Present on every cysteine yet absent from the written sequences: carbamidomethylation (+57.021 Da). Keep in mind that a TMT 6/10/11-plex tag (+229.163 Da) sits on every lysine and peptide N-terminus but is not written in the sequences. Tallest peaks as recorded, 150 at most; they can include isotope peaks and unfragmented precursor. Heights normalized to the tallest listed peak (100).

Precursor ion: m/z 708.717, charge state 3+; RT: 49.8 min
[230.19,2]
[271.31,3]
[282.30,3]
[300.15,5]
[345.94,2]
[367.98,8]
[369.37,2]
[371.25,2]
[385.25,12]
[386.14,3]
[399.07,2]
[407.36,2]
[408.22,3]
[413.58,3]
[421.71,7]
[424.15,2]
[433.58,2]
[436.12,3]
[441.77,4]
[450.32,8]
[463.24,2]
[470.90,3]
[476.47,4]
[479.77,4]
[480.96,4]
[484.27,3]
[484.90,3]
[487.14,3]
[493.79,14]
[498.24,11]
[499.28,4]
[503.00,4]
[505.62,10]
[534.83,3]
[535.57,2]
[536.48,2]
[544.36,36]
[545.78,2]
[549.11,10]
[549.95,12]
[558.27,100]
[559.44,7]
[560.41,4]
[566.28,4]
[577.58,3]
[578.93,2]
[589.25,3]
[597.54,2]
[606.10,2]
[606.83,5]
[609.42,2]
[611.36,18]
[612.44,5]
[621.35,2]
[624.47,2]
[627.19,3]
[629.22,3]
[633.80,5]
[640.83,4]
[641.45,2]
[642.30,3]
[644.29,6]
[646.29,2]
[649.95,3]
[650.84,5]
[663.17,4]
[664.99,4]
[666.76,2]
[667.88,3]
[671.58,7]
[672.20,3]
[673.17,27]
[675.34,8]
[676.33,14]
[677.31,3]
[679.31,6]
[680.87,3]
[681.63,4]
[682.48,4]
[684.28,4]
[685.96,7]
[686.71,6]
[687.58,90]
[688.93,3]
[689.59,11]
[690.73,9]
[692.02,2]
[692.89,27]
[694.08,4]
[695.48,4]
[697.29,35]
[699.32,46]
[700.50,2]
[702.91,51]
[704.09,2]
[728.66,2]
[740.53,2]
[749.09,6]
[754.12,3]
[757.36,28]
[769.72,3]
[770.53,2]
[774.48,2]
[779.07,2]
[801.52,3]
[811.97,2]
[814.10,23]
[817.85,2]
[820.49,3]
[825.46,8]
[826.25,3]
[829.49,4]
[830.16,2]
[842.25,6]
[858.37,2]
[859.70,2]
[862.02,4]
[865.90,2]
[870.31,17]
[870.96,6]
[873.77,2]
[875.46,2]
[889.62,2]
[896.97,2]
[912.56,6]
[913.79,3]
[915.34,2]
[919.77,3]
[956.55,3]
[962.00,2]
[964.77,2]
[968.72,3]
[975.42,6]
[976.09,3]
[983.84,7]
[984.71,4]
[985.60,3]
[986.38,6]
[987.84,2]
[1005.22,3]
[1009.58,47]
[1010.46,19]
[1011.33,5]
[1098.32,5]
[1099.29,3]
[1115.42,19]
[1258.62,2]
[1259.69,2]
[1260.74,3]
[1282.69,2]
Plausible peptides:
1. RGGNNNGSEPSDVIIPLR: 98%
Modifications: only the fixed ones
Chemical formula: C86[13C]4H151N28[15N]O30
Calculated mass: 2123.1286 Da
From protein: Ephrin-B2 (Efnb2, P52800)
Location: 280-297
Organism: Mus musculus
Observed mass: 2123.129 Da
Annotated peaks: {"385.25": "y3 +PLR", "498.24": "y4 +I", "611.36": "y5 +I", "912.56": "y8 +SDV", "1009.58": "y9 +P", "505.62": "y9++", "1282.69": "y12 +GSE", "699.32": "y13++ +N", "986.38": "b8", "493.79": "b8++", "1115.42": "b9 +E", "558.27": "b9++", "757.36": "b13++", "814.10": "b14++ +I", "870.31": "b15++ or y17++", "702.91": "prec-H2O+++", "499.28": "y4 isotope", "612.44": "y5 isotope", "1010.46": "y9 isotope"}

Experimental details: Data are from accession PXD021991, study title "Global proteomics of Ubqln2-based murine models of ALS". Organisms in this study: Homo sapiens and Mus musculus. The sample: material: hippocampus; tmt channels: Ubqln2 knockout and wild type littermates mixed; method: TMT10-plex SPS-MS3, Orbitrap Fusion; fraction: 1. The digestion used trypsin. Precursors were fragmented using CID. Fragments were measured at unit resolution, so match them within 0.5 m/z.